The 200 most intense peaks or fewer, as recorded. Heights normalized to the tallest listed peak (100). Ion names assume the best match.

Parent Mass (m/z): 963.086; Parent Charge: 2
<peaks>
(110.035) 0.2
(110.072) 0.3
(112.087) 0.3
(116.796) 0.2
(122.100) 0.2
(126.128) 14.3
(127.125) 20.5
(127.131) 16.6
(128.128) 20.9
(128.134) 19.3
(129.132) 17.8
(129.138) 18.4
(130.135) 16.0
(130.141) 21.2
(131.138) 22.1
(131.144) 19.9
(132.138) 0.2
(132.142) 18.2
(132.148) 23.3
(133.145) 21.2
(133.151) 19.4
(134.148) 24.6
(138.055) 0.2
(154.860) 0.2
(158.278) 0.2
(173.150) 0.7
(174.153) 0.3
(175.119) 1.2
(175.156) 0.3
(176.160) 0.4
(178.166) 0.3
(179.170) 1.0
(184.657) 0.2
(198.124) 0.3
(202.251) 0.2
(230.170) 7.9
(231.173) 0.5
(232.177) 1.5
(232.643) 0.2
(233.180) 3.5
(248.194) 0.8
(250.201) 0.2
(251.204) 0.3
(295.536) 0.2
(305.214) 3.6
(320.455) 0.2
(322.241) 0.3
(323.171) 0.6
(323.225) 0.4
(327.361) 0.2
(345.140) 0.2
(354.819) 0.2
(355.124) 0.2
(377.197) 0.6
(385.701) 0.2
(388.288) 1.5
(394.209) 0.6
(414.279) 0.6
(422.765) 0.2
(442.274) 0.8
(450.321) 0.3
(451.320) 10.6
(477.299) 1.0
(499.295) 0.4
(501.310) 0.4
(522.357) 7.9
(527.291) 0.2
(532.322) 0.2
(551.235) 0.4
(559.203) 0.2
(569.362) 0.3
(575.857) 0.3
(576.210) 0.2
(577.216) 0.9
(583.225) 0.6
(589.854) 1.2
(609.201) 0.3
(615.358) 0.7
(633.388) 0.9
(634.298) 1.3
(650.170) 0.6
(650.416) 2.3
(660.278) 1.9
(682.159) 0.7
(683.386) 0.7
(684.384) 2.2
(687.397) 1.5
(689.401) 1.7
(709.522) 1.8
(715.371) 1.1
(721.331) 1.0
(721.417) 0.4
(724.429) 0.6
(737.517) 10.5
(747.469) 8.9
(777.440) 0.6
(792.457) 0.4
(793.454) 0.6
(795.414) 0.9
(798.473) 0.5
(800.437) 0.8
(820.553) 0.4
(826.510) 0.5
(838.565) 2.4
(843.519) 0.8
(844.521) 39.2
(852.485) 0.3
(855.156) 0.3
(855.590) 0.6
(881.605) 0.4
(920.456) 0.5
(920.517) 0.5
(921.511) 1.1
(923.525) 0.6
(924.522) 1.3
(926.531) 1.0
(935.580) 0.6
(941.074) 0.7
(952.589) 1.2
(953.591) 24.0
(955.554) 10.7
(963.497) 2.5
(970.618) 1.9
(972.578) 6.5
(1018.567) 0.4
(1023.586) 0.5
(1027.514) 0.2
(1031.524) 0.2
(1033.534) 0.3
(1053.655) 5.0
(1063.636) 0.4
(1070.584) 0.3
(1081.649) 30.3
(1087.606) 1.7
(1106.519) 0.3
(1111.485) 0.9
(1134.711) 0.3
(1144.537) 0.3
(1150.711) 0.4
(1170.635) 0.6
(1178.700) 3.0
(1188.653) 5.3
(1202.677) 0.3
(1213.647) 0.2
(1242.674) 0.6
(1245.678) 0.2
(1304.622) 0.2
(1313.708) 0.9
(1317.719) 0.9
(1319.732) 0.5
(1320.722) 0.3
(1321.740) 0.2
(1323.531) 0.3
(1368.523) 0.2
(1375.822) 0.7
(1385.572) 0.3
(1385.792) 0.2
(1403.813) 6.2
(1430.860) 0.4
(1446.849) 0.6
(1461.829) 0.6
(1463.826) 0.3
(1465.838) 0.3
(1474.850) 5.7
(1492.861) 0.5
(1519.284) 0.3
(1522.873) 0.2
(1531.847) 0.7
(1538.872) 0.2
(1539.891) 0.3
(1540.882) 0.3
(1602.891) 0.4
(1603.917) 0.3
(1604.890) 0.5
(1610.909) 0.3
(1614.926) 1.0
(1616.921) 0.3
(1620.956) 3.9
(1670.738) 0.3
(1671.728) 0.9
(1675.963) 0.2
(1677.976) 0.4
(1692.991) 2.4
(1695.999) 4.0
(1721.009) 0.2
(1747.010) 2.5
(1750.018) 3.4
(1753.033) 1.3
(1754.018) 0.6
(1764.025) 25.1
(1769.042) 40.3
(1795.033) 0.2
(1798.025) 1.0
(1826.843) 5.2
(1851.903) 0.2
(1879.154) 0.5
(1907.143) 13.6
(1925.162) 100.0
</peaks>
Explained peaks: prec 1925.162, y5 844.521, b4 1081.649, tag reporter 134.148, b3 953.591, tag reporter 132.148, tag reporter 131.138, tag reporter 130.141, tag reporter 133.145, tag reporter 128.128, tag reporter 127.125, tag reporter 131.144, tag reporter 133.151, tag reporter 128.134, tag reporter 129.138, tag reporter 132.142, tag reporter 129.132, tag reporter 127.131, tag reporter 130.135, tag reporter 126.128, y6-NH3 955.554, y1 451.320, b1 737.517, y4 747.469, y2 522.357, y6 972.578, b7 1403.813, b8 1474.850, y8 1188.653, a4 1053.655, tag ion 305.214, b5 1178.700, b2 838.565, y3 650.416, a1 709.522, y7 1087.606, b5^2 589.854, y3-NH3 633.388, a7 1375.822, internal QPP 323.171, internal PPQA 394.209, y8-H2O 1170.635, a8 1446.849, b3-H2O 935.580, b4-H2O 1063.636, b2-H2O 820.553, a5 1150.711, y7-NH3 1070.584, y5^2 422.765, b7-H2O 1385.792, tag reporter 132.138, b4-H2O^2 532.322, internal TDQ 345.140
Potential peptides:
  [+304.2071]-K[+304.2071]TDQPPQAK[+304.2071] (confidence 0.99)
Formula: C67[13C]21H148N16[15N]6O24
Monoisotopic mass: 1924.1563 Da
Matched intensity: 77%
Bond coverage: 8 of 8
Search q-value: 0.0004
Species: Python bivittatus
Measured neutral mass: 1924.157 Da

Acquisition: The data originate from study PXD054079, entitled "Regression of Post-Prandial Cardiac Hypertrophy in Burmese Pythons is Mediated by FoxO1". Sample origin: Python bivittatus. Experimental condition: material: heart ventricle tissue; mixed: pooled feeding timepoints (TMT multiplex). The protein sample was treated with trypsin for digestion. The instrument in this experiment was Q Exactive HF-X. The peak lists were processed by MaxQuant, which moves fragments of known charge to their 1+ m/z.